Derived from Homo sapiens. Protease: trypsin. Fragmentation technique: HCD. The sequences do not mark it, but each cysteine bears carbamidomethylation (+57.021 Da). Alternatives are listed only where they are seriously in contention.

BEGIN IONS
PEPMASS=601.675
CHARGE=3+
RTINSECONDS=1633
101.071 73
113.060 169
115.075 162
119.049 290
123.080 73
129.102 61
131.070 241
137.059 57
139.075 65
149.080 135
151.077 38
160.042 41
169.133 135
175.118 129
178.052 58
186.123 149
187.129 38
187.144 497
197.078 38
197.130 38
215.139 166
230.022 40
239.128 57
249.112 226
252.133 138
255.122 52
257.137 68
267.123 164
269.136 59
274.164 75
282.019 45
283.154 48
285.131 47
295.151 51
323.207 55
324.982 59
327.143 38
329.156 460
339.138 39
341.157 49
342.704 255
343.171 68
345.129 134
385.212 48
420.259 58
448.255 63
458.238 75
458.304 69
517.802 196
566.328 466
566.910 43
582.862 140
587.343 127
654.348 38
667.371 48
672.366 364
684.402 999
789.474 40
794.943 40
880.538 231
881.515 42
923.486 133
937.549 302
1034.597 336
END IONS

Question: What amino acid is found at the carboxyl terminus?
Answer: R = arginine.

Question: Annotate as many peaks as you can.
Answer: y1 +R 175.118; y4 +GLI 458.304; y5 +E 587.343; y6 +P 684.402; y6^2 342.704; y9 +GPV 937.549; y10 +P 1034.597; y10^2 517.802; y11^2 +P 566.328; y16^2 794.943; b2 +TL 215.139; b7 672.366; b8^2 +P 385.212; b10 +PG 923.486; y6-NH3 667.371; b2-H2O 197.130; b7-H2O 654.348; a2 187.144; GK internal 186.123; PPG internal 252.133; PPGPV internal 448.255; immonium Q 101.071

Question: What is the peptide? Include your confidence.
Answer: TLGKGSQPPGPVPEGLIR, 99%

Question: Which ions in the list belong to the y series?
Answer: y1, y4, y5, y6, y9, y10, y11 and y16.

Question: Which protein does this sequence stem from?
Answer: Glutathione S-transferase omega-2 (GSTO2, Q9H4Y5), residues 8 to 25.

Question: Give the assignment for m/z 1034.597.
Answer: m/z 1034.597 is identified as y10, representing the last 10 residues (PGPVPEGLIR), charge 1+.